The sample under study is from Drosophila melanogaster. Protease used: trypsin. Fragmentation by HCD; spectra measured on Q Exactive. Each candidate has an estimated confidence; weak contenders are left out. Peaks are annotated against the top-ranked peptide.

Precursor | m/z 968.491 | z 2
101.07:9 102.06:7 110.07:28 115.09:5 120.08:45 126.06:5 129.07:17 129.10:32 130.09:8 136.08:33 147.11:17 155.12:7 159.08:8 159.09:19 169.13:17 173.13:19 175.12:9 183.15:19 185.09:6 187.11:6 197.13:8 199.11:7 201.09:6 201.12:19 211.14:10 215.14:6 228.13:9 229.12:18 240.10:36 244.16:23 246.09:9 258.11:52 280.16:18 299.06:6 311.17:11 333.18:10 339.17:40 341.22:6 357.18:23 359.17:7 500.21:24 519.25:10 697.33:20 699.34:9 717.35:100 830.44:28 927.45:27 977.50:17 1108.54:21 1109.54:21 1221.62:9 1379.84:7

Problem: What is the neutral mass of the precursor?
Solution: It comes to 1934.967 Da, via (m/z − 1.00728) × 2.

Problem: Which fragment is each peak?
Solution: y1 +K = 147.11, y3 +DA = 333.18, y4 +W = 519.25, y6 +PT = 717.35, y7 +L = 830.44, y8 +F = 977.50, y9 +M = 1108.54, y10 +L = 1221.62, b2 +EQ = 258.11, b3 +V = 357.18, y1-H2O = 129.10, y1-NH3 = 130.09, y2-NH3 = 201.12, y6-H2O = 699.34, b2-H2O = 240.10, b3-H2O = 339.17, b6-H2O = 697.33, a1 = 102.06, int(LP-CO) = 183.15, int(PT) = 199.11, int(LP) = 211.14, int(QV) = 228.13, int(MN) = 246.09, int(NLL) = 341.22, int(QVM) = 359.17, int(PTWD) = 500.21, imm(Q) = 101.07, imm(F) = 120.08, imm(W) = 159.09, y9 iso1 = 1109.54

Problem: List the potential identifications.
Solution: EQVMNLLMFLPTWDAK - confident

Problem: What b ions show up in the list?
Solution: b2 and b3.